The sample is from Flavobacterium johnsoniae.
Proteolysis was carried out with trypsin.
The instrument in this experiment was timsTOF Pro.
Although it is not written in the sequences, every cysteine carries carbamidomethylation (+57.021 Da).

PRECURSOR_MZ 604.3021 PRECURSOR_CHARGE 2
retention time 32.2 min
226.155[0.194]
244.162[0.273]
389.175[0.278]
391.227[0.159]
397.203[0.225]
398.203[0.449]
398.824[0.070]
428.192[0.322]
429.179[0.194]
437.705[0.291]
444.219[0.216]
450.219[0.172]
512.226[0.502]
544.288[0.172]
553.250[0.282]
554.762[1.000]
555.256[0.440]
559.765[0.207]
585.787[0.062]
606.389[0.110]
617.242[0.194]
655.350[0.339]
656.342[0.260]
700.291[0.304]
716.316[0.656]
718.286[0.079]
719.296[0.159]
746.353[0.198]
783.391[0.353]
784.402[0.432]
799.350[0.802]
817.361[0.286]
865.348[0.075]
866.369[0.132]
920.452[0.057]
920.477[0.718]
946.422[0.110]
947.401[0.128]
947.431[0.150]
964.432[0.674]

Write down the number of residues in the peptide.
Number of residues: 10.

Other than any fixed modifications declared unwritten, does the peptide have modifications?
No reportable modification.

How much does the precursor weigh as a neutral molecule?
It comes to 1206.590 Da, via (m/z − 1.00728) × 2.

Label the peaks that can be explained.
244.162 = y2 +PK, 391.227 = y3 +F, 655.350 = y5 +YT, 783.391 = y6 +Q, 920.452 = y7 +H, 554.762 = y9++ +GM, 553.250 = b5, 716.316 = b6 +Y, 817.361 = b7 +T, 964.432 = b8 +F, 226.155 = y2-H2O, 799.350 = b7-H2O, 946.422 = b8-H2O, 947.401 = b8-NH3

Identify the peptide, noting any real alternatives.
VGMHQYTFPK (confident, 99%)

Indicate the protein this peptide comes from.
Alpha-1,2-mannosidase, putative (SAMN05444388_105105, A0A1M5NS02), residues 174 to 183; number of other genes with the same peptide: 1.

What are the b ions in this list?
b5, b6, b7 and b8.